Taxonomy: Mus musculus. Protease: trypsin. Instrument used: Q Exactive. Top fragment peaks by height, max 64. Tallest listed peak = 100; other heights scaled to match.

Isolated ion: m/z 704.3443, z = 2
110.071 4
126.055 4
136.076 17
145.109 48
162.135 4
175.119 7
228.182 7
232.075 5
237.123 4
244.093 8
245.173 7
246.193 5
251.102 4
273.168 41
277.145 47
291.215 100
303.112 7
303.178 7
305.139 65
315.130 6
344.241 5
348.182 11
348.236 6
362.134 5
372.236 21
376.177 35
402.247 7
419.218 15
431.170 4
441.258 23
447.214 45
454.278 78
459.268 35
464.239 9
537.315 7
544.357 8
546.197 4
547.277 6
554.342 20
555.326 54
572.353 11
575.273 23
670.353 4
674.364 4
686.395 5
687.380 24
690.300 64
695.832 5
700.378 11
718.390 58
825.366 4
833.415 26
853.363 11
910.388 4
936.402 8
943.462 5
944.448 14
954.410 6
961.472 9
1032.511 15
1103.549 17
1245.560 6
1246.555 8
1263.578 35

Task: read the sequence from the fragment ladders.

The precursor ion (m/z 704.3443, charge 2+) has a neutral mass of 1406.674 Da.

The y series is read from the C-terminus and starts from water plus a proton (19.018):
y1 291.215: +272.197 = K(+144.10)
y2 454.278: +163.063 = Y
y3 555.326: +101.048 = T
y4 718.390: +163.064 = Y
y5 833.415: +115.025 = D
y6 961.472: +128.057 = Q
y7 1032.511: +71.039 = A
y8 1103.549: +71.038 = A
The gap from the last y ion to the whole peptide (MH+) is 304.13, which corresponds to C(+57.02) with the terminal +144.10

b-ion ladder, read starting at the N-terminus, from a single proton (1.007):
b1 305.139: +304.132 = C(+57.02) with the terminal +144.10
b2 376.177: +71.038 = A
b3 447.214: +71.037 = A
b4 575.273: +128.059 = Q
b5 690.300: +115.027 = D
b6 853.363: +163.063 = Y
b7 954.410: +101.047 = T
Between the last b ion and the whole peptide (MH+ - H2O): 435.26 = maybe K(+144.10) + Y; order not shown

Matched to [+144.1021]-C[+57.0215]AAQDYTYK[+144.1021], 1406.674 Da calc.

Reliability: 99%
Fragment matches: immonium Y 136.076, tag ion 145.109, int(QD) 244.093, a1 277.145, y1 291.215, b1 305.139, int(AQD) 315.130, a2 348.182, b2 376.177, a3 419.218, b3 447.214, y2 454.278, y3-18 537.315, a4 547.277, y3 555.326, b4 575.273, b5 690.300, precursor-17^2 695.832, y4-18 700.378, y4 718.390, a6 825.366, y5 833.415, b6 853.363, b7-18 936.402, y6-18 943.462, y6-17 944.448, b7 954.410, y6 961.472, y7 1032.511, y8 1103.549